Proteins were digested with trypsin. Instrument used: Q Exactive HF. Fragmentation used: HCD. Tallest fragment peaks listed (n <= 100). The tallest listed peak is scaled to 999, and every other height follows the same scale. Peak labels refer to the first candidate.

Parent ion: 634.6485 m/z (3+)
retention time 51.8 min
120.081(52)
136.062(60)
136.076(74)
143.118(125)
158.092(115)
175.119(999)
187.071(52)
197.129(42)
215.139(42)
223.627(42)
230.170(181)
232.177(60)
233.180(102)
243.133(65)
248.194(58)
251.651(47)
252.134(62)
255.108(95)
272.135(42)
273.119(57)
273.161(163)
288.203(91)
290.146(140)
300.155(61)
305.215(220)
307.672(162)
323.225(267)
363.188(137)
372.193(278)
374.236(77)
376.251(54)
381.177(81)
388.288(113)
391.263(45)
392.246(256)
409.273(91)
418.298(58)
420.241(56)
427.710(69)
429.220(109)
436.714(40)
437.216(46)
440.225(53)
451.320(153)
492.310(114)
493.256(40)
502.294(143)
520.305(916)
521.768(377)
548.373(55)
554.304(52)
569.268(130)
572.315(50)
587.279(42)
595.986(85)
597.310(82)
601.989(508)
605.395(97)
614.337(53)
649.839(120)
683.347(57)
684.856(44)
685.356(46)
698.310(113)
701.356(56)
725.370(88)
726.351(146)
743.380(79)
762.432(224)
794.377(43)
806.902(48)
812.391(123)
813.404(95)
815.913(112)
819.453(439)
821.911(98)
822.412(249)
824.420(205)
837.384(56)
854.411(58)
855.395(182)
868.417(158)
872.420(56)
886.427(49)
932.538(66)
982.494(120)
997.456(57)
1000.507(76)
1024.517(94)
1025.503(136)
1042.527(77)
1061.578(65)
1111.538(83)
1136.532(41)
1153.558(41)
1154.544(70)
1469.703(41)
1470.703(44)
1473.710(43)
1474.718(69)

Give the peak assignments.
158.092 is y1-17, 175.119 is y1, 187.071 is internal EG, 215.139 is internal LE-28, 223.627 is y3(2+), 243.133 is internal LE, 272.135 is y2-18, 273.119 is y2-17, 273.161 is y4(2+), 290.146 is y2, 300.155 is internal LEG, 305.215 is cleaved tag, 307.672 is y5-98(2+), 372.193 is y6-98(2+), 392.246 is b1, 429.220 is y3-17, 436.714 is y7-98(2+), 492.310 is a2, 493.256 is y8-98(2+), 502.294 is b2-18, 520.305 is b2, 521.768 is y9-98(2+), 601.989 is precursor-98(3+), 605.395 is a3, 614.337 is y5-98, 743.380 is y6-98, 762.432 is b4, 806.902 is b11(2+), 819.453 is b5, 872.420 is y7-98, 932.538 is b6, 1042.527 is y9-98, 1061.578 is b7

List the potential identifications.
1) (tmtpro)-SQLEGLEES(ph)VRDR | high, 99%

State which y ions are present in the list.
y1, y2, y3 and y4.

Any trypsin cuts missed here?
Yes, 1; the enzyme did not cut after R11.

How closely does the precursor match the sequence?
Calculation gives m/z 634.6478, hence an error of +1.1 ppm.

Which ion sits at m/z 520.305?
Assignment for m/z 520.305: b2, i.e. the first 2 residues (SQ), charge 1+.